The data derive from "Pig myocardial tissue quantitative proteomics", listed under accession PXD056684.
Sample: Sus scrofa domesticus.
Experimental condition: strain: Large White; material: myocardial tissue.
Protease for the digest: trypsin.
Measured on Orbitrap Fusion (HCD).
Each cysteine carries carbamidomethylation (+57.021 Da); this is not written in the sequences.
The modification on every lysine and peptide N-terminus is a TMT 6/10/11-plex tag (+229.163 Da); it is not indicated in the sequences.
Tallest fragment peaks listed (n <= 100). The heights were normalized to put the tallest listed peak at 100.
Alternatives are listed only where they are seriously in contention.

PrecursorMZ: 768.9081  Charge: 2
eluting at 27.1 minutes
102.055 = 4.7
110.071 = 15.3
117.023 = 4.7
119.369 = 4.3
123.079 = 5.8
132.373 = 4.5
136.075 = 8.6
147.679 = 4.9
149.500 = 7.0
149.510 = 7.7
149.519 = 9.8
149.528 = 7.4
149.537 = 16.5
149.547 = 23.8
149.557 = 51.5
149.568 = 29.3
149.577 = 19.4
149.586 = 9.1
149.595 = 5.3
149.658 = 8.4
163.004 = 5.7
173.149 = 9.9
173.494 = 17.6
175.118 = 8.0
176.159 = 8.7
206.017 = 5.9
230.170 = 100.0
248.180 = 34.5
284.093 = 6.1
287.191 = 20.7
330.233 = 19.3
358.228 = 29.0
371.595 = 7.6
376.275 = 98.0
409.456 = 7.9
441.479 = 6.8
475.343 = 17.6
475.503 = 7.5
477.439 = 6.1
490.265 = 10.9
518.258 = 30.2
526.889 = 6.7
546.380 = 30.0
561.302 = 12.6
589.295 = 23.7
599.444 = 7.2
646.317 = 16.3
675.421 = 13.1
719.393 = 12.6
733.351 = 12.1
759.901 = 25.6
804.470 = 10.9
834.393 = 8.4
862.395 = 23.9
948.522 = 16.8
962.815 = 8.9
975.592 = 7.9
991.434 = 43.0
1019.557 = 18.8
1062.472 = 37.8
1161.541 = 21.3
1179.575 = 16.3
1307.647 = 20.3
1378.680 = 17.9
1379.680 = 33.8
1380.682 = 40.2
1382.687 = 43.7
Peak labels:
| m/z | ion |
|---|---|
| 376.275 | y1 |
| 475.343 | y2 |
| 546.380 | y3 |
| 675.421 | y4 |
| 804.470 | y5 |
| 948.522 | y7 |
| 1019.557 | y8 |
| 1179.575 | y9 |
| 287.191 | b1 |
| 358.228 | b2 |
| 518.258 | b3 |
| 589.295 | b4 |
| 646.317 | b5 |
| 733.351 | b6 |
| 862.395 | b7 |
| 991.434 | b8 |
| 1062.472 | b9 |
| 1161.541 | b10 |
| 330.233 | a2 |
| 490.265 | a3 |
| 561.302 | a4 |
| 834.393 | a7 |
| 759.901 | precursor-18^2 |
| 102.055 | imm E |
| 230.170 | tag ion |
Matches:
1. GACAGSEEAVK - 99%
PTMs: only the fixed ones
Precursor error: -0.2 ppm
Protein: Spectrin alpha chain, non-erythrocytic 1 (SPTAN1, A0A0B8RZ36)
Precursor neutral mass: 1535.802 Da
Order taken from the database: none